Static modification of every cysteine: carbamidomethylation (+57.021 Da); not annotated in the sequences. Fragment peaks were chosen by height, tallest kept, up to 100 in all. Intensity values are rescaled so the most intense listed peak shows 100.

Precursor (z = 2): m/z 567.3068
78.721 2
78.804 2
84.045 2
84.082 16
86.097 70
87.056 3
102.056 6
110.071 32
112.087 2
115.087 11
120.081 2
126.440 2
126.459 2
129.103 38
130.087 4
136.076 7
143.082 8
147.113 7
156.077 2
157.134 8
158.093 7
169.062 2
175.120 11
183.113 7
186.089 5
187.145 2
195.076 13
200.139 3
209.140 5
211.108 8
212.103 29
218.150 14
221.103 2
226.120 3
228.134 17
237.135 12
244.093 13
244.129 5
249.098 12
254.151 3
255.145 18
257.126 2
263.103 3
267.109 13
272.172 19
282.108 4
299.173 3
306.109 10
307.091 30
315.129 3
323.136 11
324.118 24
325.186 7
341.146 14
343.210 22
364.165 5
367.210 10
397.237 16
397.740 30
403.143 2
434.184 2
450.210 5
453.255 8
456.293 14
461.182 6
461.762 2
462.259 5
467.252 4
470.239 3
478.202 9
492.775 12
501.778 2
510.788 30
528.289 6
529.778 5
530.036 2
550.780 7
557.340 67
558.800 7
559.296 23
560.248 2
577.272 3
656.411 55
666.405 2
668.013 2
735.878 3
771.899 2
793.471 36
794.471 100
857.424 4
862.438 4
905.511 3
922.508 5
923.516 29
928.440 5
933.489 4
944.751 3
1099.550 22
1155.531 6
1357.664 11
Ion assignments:
86.10: L/I immonium
557.34: y5
656.41: y6
793.47: y7
110.07: H immonium
212.10: b2
324.12: b3-NH3
343.21: y3
272.17: y2
255.15: y2-NH3
397.24: y7^2
341.15: b3
456.29: y4
195.08: b2-NH3
267.11: internal-EH
237.14: internal-HV
249.10: internal-EH-H2O
323.14: b3-H2O
175.12: y1
478.20: b4
558.80: precursor-NH3^2
158.09: y1-NH3
461.18: b4-NH3
102.06: E immonium
209.14: internal-HV-CO
922.51: y8
364.17: internal-PEH
450.21: a4
862.44: b8
87.06: a1
577.27: b5
560.25: b5-NH3
112.09: R-NH3 immonium
461.76: y8^2
501.78: y9-NH3^2
84.05: E-H2O immonium
Sequences that fit: {"NPEHVTLAPR": "99%"}
Mods: none | Chemical formula: C49H80N16O15 | Backbone bonds with an ion: 8 of 9 | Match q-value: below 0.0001 | Organism: Sordaria macrospora | Precursor neutral mass: 1132.599 Da

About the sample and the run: Source species: Sordaria macrospora. The enzyme used for digestion was trypsin.